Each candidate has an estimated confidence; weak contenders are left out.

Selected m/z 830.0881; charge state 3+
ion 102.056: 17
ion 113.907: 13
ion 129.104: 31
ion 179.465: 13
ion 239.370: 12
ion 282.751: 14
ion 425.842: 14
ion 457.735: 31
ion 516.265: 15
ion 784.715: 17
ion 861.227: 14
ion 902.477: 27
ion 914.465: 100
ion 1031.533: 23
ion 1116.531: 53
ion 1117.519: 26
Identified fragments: imm. E at 102.056, y8 2+ at 457.735, b9 2+ at 516.265, b8 at 902.477, y8 at 914.465, b9 at 1031.533, y10 at 1116.531
First choice: STEKTILEELEVSDPDLADEVR 0.60
Measured neutral mass: 2487.242 Da

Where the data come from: The sample is from Desulfofundulus sp. TPOSR. Conditions of this sample: strain: TPOSR (DSM 110707); genome: GCF_011393055.1; material: cells; time: mid-exponential phase. Peptides were generated by digestion with trypsin. Which instrument and fragmentation? Orbitrap Exploris 480 and HCD.